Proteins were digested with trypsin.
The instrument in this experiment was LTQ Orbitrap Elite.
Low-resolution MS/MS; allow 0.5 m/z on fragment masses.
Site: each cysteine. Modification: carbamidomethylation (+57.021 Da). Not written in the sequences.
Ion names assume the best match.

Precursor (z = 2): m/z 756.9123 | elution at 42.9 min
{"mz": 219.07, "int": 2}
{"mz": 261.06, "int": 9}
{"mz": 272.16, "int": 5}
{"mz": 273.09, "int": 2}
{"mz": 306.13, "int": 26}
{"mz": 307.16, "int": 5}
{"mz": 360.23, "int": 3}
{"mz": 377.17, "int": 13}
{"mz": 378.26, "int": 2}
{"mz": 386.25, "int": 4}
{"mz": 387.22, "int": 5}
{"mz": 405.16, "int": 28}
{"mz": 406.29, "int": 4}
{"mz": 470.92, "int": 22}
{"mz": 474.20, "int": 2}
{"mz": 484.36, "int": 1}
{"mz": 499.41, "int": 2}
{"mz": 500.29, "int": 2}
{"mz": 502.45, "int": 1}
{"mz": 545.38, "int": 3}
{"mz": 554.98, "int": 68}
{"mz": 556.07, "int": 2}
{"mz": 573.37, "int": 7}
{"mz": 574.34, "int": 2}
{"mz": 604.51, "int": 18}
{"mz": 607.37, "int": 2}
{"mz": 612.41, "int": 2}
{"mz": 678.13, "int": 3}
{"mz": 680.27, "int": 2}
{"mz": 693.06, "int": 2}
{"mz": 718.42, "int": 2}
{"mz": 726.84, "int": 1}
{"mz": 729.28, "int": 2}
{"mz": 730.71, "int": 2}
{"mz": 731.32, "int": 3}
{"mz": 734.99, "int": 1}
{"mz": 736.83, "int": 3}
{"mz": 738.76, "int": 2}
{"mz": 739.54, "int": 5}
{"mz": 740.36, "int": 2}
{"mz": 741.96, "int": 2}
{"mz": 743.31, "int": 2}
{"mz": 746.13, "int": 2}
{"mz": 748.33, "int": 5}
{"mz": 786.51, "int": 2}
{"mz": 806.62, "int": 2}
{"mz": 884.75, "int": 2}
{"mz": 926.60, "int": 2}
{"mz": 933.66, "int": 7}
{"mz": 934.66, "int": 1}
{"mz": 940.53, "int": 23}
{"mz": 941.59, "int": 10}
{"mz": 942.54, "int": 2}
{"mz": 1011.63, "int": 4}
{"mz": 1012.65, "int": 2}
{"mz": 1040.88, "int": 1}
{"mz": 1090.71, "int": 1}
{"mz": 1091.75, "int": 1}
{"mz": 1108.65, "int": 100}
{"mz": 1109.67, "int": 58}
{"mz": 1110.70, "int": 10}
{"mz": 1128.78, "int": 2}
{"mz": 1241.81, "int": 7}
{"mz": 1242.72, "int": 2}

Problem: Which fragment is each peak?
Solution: 272.16 y(2), 386.25 y(3), 499.41 y(4), 612.41 y(5), 940.53 y(9), 470.92 y(9) 2+, 1011.63 y(10), 1108.65 y(11), 554.98 y(11) 2+, 604.51 y(12) 2+, 678.13 y(13) 2+, 306.13 b(3), 405.16 b(4), 573.37 b(6), 1241.81 b(13), 387.22 b(4)-H2O, 377.17 a(4), 545.38 a(6), 406.29 b(4) 13C, 574.34 b(6) 13C, 941.59 y(9) 13C, 1012.65 y(10) 13C, 1109.67 y(11) 13C, 1242.72 b(13) 13C

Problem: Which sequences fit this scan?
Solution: {"SAFVPAPGSSLLNPR": "99%"}

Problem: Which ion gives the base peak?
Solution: The signal at m/z 1108.65 is annotated y(11): the last 11 residues (PAPGSSLLNPR), charge 1+.

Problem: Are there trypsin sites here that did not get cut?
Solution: No missed cleavages.